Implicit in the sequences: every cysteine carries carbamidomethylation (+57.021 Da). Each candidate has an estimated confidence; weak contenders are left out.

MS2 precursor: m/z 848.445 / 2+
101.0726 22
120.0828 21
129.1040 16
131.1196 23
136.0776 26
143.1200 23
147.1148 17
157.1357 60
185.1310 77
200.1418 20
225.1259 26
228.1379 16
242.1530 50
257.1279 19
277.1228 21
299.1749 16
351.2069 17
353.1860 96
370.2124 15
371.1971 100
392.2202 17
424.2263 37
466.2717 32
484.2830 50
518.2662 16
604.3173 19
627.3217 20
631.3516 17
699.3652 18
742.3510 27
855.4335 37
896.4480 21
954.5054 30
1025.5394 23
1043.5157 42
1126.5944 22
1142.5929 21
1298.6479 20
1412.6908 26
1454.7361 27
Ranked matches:
1. LQGPGTVFFEIDGSTK, 90%
Modifications: none
Molecular formula: C77H118N18O25
Monoisotopic mass: 1694.8516 Da
Share of listed intensity explained: 26%
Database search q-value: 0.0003
Protein match: TIGR00266 family protein (RAK27_00865, A0AAW9K1D8)
Taxon: Carnobacterium maltaromaticum
Peak assignments: 147.1148: y1, 392.2202: y4, 896.4480: y8, 1043.5157: y9, 1142.5929: y10, 699.3652: y13²⁺, 1454.7361: y14, 242.1530: b2, 299.1749: b3, 129.1040: y1-H2O, 225.1259: b2-NH3, 101.0726: Imm-Q, 120.0828: Imm-F

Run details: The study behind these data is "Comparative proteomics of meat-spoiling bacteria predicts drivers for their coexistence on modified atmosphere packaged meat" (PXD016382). Conditions of this sample: material: bacterial cells; medium: meat simulation medium; time: exponential growth phase. Digestion of the proteins employed trypsin. The instrument was Q Exactive HF-X, and the fragmentation method was HCD.